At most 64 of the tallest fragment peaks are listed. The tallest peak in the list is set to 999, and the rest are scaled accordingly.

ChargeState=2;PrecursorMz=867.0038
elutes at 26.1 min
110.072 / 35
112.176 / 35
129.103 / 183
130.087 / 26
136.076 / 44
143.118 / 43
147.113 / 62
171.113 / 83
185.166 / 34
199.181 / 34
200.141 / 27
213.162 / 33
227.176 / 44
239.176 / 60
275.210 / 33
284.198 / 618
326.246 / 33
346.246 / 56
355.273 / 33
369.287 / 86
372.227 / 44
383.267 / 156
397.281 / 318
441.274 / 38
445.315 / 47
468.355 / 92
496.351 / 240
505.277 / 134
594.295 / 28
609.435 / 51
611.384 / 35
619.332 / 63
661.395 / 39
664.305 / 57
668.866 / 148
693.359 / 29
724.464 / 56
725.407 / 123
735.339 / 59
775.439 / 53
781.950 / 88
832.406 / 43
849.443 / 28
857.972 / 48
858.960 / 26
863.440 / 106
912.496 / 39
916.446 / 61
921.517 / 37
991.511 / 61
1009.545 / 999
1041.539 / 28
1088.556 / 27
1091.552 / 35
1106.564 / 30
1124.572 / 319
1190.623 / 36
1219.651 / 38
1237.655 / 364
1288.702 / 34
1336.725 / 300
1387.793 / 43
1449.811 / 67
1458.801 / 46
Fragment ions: imm(H) 110.07, y1-H2O 129.10, y1-NH3 130.09, a2 143.12, y1 147.11, b2 171.11, int IV-CO 185.17, int LL-CO 199.18, int AK 200.14, int IV 213.16, int LL 227.18, y2 275.21, b3 284.20, int LIV 326.25, y3 346.25, a4 369.29, b4 397.28, int IVLD 441.27, y4 445.32, a5 468.36, b5 496.35, y9^2 505.28, b6 609.44, y11^2 619.33, y6 661.40, int PHNSEV 664.31, y12^2 668.87, b7 724.46, y13^2 725.41, y7 775.44, y14^2 781.95, y8 912.50, y9 1009.55, y10-H2O 1106.56, y10 1124.57, y11-H2O 1219.65, y11 1237.66, b12 1288.70, y12 1336.73, y13 1449.81, b14 1458.80
Leading candidate: GLLIVLDPHNSEVAKK
Confidence: secure
Modified residues: none | Chemical formula: C78H133N21O23 | Calculated monoisotopic mass: 1731.9883 Da | Explained intensity: 83% | Cleavages seen: 13 of 15 | Protein's organism: Methanococcus maripaludis | Measured neutral mass: 1731.993 Da

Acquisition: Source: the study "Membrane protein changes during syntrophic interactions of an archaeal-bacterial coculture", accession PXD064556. Species listed for the study: Nitratidesulfovibrio vulgaris str. Hildenborough and Methanococcus maripaludis S2. The sample: treatment: monoculture; material: whole cells; medium: CCMA medium, anaerobic, 37 °C; time: stationary phase. Proteolytic enzyme: trypsin. Acquired on Orbitrap Exploris 480 with HCD.